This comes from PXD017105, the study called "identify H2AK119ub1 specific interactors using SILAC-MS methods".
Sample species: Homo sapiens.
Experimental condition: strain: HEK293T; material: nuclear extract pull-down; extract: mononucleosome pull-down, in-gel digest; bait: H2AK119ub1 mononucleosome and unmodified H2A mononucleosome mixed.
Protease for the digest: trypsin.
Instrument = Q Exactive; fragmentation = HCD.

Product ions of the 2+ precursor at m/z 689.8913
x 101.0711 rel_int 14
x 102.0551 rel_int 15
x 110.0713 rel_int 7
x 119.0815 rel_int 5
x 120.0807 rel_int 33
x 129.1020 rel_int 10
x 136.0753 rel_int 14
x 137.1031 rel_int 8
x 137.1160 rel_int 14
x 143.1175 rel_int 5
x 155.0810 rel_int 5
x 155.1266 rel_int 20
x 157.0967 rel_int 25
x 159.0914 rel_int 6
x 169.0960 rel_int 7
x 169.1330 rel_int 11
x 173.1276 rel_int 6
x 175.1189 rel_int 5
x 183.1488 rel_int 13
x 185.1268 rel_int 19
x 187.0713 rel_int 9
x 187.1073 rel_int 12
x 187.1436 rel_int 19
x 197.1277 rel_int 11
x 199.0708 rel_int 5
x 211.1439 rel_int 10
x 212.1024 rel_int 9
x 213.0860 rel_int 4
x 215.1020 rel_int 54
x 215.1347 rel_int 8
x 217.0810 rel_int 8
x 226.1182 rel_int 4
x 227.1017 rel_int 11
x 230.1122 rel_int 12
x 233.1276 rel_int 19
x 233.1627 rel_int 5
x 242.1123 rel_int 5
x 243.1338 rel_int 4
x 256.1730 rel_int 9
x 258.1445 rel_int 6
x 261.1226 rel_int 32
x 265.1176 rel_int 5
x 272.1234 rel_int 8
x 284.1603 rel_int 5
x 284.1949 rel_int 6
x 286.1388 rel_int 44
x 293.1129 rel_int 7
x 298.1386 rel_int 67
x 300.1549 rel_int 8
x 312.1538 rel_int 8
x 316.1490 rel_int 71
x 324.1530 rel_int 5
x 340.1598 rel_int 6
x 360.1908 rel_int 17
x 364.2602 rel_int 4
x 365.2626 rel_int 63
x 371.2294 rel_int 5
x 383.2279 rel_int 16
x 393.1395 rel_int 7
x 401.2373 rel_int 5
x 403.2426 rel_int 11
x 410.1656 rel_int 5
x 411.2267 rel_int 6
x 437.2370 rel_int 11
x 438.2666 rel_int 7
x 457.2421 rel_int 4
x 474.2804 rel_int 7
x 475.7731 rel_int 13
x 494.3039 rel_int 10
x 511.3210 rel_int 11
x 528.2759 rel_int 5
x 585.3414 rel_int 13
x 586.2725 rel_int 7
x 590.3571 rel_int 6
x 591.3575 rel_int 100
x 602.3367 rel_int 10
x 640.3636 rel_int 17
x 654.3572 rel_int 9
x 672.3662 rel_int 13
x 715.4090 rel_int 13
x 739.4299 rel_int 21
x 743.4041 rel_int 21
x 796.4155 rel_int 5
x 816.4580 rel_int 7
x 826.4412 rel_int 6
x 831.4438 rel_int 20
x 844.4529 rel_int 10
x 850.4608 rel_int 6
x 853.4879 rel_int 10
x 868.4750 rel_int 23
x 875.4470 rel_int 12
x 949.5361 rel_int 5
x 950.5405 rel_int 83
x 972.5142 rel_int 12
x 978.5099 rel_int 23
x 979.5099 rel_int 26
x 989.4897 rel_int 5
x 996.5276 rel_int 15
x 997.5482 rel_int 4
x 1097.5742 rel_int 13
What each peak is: 102.0551 is imm E; 136.0753 is imm Y; 137.1160 is y1-H2O; 155.1266 is y1; 187.1073 is a2; 215.1020 is b2; 298.1386 is b3-H2O; 316.1490 is b3; 324.1530 is int. PEP; 360.1908 is int. PYV; 365.2626 is y3; 411.2267 is b4-H2O; 437.2370 is int. PEPI; 457.2421 is int. PYVP; 475.7731 is y8^2+; 494.3039 is y4; 591.3575 is y5; 853.4879 is y7; 950.5405 is y8
Candidate peptides:
1. VDTLPYVPEPIK[+8.0142] | very strong
Modifications: a heavy SILAC label on K12 | Elemental formula: C59[13C]6H103N11[15N]2O19 | Theoretical neutral mass: 1377.7635 Da | Error: +3.3 ppm | Cleavages seen: 8 of 11 | Protein: Protein ELYS (AHCTF1, Q8WYP5) | Neutral mass: 1377.768 Da | Stretches of unproven order: V1-D2, Y6-V7, P10-I11